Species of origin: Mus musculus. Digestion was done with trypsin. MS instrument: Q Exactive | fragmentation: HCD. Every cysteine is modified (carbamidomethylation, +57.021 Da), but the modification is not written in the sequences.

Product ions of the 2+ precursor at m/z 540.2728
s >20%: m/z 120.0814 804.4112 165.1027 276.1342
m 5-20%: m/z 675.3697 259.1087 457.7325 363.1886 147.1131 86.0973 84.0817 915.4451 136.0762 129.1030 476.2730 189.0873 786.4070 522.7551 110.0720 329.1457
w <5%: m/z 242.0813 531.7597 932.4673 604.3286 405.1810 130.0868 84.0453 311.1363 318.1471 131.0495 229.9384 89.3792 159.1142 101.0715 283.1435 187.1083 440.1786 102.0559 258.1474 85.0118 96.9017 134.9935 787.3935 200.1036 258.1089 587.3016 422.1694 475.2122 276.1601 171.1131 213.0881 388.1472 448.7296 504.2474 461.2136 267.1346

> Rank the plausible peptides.
1. FQEAQLSEK (99%)

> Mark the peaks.
y1 147.11, y2 276.16, y3 363.19, y4 476.27, y5 604.33, y6 675.37, y7 804.41, y8 932.47, b2 276.13, b3 405.18, y1-H2O 129.10, y1-NH3 130.09, y2-H2O 258.15, y5-NH3 587.30, y7-H2O 786.41, y7-NH3 787.39, y8-NH3 915.45, y8-H2O(2+) 457.73, b2-NH3 259.11, b3-NH3 388.15, precursor-NH3(2+) 531.76, int. AQ 200.10, int. QE 258.11, int. QEA-H2O 311.14, int. QEA 329.15, immonium E-H2O 84.05, immonium K-NH3 84.08, immonium L/I 86.10, immonium Q 101.07, immonium E 102.06, immonium F 120.08

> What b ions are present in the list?
b2 and b3.